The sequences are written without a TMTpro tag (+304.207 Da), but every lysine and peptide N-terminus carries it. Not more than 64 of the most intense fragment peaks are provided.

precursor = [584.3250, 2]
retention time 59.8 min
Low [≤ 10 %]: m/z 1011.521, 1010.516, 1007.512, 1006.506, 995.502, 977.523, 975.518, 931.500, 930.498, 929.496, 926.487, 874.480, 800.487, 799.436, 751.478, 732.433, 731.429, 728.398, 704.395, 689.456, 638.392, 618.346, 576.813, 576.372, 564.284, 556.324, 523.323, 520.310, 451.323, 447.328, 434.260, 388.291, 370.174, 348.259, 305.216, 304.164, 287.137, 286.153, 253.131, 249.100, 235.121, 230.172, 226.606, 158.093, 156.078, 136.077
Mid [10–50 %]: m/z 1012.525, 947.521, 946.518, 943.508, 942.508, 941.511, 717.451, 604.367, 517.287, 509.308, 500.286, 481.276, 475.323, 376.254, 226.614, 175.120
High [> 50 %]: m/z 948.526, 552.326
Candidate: AVELM[Oxidation]ER (confidence 0.99)
Modifications: oxidation on M5
Chemical formula: C43[13C]7H87N11[15N]2O16S
Monoisotopic mass: 1166.6290 Da
Precursor mass error: +5.5 ppm
Matched intensity: 39%
Bonds covered: 6 of 6
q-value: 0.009
Protein: Cytoskeleton-associated protein 5 (Ckap5, A2AGT5)
Protein's organism: Mus musculus
Observed mass: 1166.635 Da
Peak labels: y_1-17 (158.093), y_1 (175.120), y_2-18 (286.153), y_2-17 (287.137), y_2 (304.164), tag ion (305.216), a_1 (348.259), b_1 (376.254), a_2 (447.328), b_2 (475.323), y_4-64 (500.286), precursor-64^2 (552.326), y_4 (564.284), a_3 (576.372), b_3 (604.367), a_4 (689.456), b_4 (717.451), y_6-64 (728.398), b_5-64 (800.487), b_6-18 (975.518)

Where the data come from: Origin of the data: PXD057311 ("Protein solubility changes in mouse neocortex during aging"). The biological material was derived from Mus musculus. Sample details: run type: fraction series; material: neocortex; fraction: basic pH fraction 54. Enzymatic digestion was performed using trypsin. Run on Orbitrap Exploris 480, fragmented with HCD.